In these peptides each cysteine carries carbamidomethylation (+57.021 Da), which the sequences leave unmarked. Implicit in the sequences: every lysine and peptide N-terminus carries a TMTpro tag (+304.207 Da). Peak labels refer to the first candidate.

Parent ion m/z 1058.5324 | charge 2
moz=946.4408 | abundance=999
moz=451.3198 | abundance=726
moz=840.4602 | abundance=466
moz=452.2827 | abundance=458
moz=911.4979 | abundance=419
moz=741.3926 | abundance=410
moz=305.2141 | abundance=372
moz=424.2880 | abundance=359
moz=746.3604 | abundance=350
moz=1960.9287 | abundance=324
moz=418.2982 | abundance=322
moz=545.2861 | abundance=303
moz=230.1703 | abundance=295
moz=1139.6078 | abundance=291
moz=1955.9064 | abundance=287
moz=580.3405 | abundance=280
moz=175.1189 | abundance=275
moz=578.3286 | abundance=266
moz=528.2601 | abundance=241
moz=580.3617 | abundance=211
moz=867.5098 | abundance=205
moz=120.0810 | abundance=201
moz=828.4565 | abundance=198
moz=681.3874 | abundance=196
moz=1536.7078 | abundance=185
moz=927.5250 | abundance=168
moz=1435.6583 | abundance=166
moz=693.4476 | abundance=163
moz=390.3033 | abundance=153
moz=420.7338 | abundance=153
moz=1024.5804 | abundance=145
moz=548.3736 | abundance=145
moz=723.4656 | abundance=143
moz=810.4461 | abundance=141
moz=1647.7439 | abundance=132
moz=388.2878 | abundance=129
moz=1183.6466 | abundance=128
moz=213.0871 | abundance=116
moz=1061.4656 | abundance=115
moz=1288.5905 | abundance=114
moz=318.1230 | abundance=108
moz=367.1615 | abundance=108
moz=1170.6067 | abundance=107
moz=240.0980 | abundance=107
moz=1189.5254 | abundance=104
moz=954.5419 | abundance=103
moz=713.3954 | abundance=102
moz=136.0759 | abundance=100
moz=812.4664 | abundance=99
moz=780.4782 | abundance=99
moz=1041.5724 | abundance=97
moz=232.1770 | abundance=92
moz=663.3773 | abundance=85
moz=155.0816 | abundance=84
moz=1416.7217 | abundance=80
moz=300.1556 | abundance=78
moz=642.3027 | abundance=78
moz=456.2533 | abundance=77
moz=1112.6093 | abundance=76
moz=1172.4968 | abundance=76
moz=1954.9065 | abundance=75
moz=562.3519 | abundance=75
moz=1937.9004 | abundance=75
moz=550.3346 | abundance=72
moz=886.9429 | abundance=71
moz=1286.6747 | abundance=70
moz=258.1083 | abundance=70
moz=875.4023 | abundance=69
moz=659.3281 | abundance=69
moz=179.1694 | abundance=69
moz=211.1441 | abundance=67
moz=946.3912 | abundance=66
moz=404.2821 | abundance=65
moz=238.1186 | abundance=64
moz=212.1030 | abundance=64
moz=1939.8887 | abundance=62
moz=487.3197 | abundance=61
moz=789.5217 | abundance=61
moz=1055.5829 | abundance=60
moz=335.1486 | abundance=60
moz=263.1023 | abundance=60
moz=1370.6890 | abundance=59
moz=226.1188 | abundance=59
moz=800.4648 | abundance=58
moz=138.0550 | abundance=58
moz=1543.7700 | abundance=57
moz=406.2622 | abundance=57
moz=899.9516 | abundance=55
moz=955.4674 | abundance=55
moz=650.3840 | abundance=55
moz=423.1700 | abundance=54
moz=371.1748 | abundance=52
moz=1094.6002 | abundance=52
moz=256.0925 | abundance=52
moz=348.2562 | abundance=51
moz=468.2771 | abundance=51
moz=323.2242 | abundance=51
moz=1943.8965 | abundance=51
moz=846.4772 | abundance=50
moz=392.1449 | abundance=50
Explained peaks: y1 at 175.1189, y2 at 335.1486, y4 at 545.2861, y5 at 659.3281, y6 at 746.3604, y7 at 875.4023, y8 at 946.4408, y9 at 1061.4656, y10 at 1189.5254, y11 at 1288.5905, y12 at 1435.6583, y13 at 1536.7078, b1 at 452.2827, b2 at 580.3405, b3 at 681.3874, b4 at 828.4565, b5 at 927.5250, b6 at 1055.5829, b7 at 1170.6067, b9 at 1370.6890, y2-NH3 at 318.1230, y4-NH3 at 528.2601, y5-NH3 at 642.3027, y10-NH3 at 1172.4968, y14-NH3 at 1647.7439, b3-H2O at 663.3773, b4-H2O at 810.4461, a1 at 424.2880, a4 at 800.4648, PLC internal at 371.1748, imm F at 120.0810, intact tag at 305.2141
Leading candidate: FQTFVQDAESNPLCR
Confidence: probable, 90%
Runners-up: -
Mods: only the fixed ones
Formula: C86[13C]7H143N23[15N]2O29S
Monoisotopic mass: 2115.0380 Da
Error: +5.8 ppm
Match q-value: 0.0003
Protein: Rho guanine nucleotide exchange factor 12 (Arhgef12, Q5BMA6)
Location: 908-922
Observed mass: 2115.050 Da
Order not fixed by the main ion series: P12-L13

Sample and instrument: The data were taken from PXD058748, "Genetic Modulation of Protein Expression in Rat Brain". The specimen is from Rattus norvegicus. The sample: material: whole brain. The protease here was trypsin. Spectra from Orbitrap Fusion, fragmentation method HCD.